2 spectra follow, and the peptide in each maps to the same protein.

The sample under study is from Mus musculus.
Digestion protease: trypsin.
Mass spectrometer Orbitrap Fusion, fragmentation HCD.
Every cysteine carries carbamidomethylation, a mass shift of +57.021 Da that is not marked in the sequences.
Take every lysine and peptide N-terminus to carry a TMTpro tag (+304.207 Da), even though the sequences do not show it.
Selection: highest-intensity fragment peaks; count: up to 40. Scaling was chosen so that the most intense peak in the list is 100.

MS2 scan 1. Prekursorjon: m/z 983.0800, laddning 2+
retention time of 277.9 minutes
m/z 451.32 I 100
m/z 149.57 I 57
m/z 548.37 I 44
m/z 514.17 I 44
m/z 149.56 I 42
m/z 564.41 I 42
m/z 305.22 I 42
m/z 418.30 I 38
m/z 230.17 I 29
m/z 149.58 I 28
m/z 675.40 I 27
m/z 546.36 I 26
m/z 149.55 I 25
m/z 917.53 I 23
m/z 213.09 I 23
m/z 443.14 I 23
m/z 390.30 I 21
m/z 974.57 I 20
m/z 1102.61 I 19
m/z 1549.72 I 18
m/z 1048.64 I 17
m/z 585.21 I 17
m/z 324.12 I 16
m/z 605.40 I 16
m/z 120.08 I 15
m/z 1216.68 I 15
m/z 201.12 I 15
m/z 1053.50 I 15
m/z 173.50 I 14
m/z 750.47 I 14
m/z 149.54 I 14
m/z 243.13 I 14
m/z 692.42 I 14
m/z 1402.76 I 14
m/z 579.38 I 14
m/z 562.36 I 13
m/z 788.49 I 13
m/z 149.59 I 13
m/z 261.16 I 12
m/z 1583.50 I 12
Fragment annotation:
y1 +K 451.32
y2 +L 564.41
y4 +AD 750.47
y7 +GQI 1048.64
b1 +L 418.30
b2 +Q 546.36
b3 +E 675.40
b4 +L 788.49
b5 +E 917.53
b7 +GQ 1102.61
a1 390.30
p-NH3^2+ 974.57
intact tag 305.22
Call: LQELEGQIADLK (confidence 0.99)

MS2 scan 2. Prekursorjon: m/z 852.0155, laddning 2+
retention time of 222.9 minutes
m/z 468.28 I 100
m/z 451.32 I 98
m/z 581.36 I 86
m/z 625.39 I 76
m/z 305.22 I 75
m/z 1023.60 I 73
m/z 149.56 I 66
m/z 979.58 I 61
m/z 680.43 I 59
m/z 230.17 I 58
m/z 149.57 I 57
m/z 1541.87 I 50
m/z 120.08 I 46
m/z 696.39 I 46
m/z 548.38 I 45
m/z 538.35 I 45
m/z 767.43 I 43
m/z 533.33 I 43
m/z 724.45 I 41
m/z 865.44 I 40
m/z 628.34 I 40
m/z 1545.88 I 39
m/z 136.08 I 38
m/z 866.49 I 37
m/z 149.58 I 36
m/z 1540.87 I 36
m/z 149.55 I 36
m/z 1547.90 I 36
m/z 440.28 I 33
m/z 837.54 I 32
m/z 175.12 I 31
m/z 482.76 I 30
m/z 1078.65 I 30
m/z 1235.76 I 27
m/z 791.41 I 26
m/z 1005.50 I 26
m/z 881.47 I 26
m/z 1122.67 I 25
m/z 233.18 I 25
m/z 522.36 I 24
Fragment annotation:
y1 +K 451.32
y2 +S 538.35
y3 +S 625.39
y4 +V 724.45
y5 +L 837.54
y7 +GE 1023.60
y8 +V 1122.67
y9 +L 1235.76
b1 +Y 468.28
b2 +L 581.36
b3 +V 680.43
b5 +GE 866.49
b6 +L 979.58
b7 +V 1078.65
a1 440.28
imm. Y 136.08
intact tag 305.22
Call: YLVGELVSSK (confidence 0.99)

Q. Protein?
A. Chromosome-associated kinesin KIF4 (Kif4, P33174).

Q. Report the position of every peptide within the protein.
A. LQELEGQIADLK (603-614), YLVGELVSSK (870-879).

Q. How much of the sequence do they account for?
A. Covered residues: 22/1231 (2%).